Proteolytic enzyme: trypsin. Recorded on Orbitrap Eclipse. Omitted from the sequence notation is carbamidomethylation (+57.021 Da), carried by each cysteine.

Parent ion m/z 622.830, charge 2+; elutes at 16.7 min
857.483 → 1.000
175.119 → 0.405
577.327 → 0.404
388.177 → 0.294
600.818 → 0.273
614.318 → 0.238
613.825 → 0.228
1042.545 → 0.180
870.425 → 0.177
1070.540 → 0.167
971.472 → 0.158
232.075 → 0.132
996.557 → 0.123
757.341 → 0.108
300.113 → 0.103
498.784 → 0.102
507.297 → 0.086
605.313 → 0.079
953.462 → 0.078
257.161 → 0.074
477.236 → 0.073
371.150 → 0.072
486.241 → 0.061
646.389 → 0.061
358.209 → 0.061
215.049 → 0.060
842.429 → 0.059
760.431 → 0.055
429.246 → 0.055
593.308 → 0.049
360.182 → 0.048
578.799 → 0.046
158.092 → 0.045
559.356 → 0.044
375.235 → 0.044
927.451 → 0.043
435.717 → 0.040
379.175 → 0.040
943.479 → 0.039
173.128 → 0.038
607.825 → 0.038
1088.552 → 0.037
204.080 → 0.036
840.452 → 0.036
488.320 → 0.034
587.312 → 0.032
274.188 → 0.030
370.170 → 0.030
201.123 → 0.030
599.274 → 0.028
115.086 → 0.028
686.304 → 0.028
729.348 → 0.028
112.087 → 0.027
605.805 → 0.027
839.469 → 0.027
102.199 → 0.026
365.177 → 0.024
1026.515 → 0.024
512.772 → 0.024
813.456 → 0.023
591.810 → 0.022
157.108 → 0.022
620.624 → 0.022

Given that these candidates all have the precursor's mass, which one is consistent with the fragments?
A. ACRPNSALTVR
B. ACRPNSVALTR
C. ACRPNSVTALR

Answer: A

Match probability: 0.99
Fragment assignments: {"857.483": "y8", "175.119": "y1", "388.177": "b3", "614.318": "parent-NH3++", "613.825": "parent-H2O++", "1042.545": "a10", "870.425": "b8", "1070.540": "b10", "971.472": "b9", "232.075": "b2", "996.557": "y9-NH3", "757.341": "b7", "498.784": "y9-NH3++", "507.297": "y9++", "953.462": "b9-H2O", "257.161": "y2-NH3", "477.236": "b9-H2O++", "371.150": "b3-NH3", "486.241": "b9++", "646.389": "y6", "358.209": "y3-NH3", "842.429": "a8", "760.431": "y7", "429.246": "y8++", "360.182": "a3", "578.799": "y10-NH3++", "158.092": "y1-NH3", "559.356": "y5", "375.235": "y3", "435.717": "b8++", "379.175": "b7++", "943.479": "a9", "173.128": "TV-CO internal", "204.080": "a2", "840.452": "y8-NH3", "488.320": "y4", "587.312": "y10++", "274.188": "y2", "370.170": "b3-H2O", "201.123": "TV internal", "599.274": "b5", "686.304": "b6", "729.348": "a7", "112.087": "immonium R-NH3", "839.469": "y8-H2O", "157.108": "y1-H2O"}